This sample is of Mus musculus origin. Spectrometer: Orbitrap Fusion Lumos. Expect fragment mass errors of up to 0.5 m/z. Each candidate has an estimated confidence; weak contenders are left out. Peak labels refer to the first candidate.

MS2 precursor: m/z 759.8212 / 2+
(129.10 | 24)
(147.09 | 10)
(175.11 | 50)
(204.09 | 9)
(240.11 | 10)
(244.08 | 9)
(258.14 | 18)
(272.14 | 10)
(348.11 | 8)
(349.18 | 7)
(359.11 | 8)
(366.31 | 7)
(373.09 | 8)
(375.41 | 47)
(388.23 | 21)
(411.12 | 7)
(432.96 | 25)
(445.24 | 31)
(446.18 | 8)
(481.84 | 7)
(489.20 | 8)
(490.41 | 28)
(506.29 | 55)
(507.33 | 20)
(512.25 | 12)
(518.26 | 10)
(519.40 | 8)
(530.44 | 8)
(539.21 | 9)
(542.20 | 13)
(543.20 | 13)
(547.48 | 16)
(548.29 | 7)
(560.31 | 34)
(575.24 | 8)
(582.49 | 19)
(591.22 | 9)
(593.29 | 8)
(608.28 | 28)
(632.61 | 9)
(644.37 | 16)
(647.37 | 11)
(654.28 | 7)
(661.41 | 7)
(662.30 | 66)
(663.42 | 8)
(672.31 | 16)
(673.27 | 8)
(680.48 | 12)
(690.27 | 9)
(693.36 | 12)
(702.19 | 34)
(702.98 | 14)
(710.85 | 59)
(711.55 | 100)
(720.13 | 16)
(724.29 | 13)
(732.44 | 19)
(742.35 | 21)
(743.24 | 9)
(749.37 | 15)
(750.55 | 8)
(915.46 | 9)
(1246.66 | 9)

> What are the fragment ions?
| m/z | ion |
|---|---|
| 662.30 | y5 |
| 710.85 | parent-H3PO4++ |
| 506.29 | y4 |
| 175.11 | y1 |
| 375.41 | y6++ |
| 490.41 | y8++ |
| 432.96 | y7++ |
| 507.33 | y4 M+1 |
| 582.49 | y10-H3PO4++ |
| 258.14 | b2 |
| 644.37 | y5-H2O |
| 672.31 | b6-H3PO4 |
| 749.37 | y6 |
| 512.25 | a4 |
| 240.11 | b2-H2O |
| 915.46 | b8-H3PO4 |
| 1246.66 | b11-H3PO4 |
| 673.27 | b6-H3PO4 M+1 |
| 663.42 | y5 M+1 |
| 750.55 | y6 M+1 |
| 489.20 | y4-NH3 |
| 366.31 | y6-H2O++ |

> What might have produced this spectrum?
KES(+79.97)DDDSRPPHR
Confidence: 0.95

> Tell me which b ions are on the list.
b2.

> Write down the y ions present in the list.
y1, y4, y5, y6, y7 and y8.

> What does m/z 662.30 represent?
m/z 662.30 = y5; the last 5 residues (RPPHR), charge 1+.

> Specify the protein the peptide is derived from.
Microtubule cross-linking factor 3 (Mtcl3, Q6NZL0), residues 758 to 769.